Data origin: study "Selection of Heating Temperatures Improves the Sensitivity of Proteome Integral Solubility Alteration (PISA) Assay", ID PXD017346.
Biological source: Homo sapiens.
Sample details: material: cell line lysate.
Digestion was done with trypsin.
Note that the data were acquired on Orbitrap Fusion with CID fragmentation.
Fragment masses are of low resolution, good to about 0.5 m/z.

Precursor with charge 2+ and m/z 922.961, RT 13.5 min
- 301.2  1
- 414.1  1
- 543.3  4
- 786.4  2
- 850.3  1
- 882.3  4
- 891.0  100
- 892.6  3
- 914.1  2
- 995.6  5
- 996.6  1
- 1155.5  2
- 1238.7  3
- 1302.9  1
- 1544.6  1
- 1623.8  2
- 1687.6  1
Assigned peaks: 301.2 = b1+, 543.3 = b3+, 850.3 = b5+, 995.6 = y6+, 996.6 = y6+ isotope, 1155.5 = y7+
Ranking:
1. [+229.1629]-ALEM[+15.9949]C[+57.0215]PSC[+57.0215]FQK[+229.1629] (high)
Modified residues: a TMT 6/10/11-plex tag on the N-terminus, oxidation on M4, carbamidomethylation on C5, carbamidomethylation on C8 and a TMT 6/10/11-plex tag on K11
Elemental formula: C73[13C]8H131N17[15N]2O23S3
Theoretical neutral mass: 1843.9036 Da
Bonds covered: 4 of 10
From protein: Tetratricopeptide repeat protein 1 (TTC1, Q99614)
Taxon: Homo sapiens
Measured neutral mass: 1843.907 Da
Order not fixed by the main ion series: L2-E3, P6-K11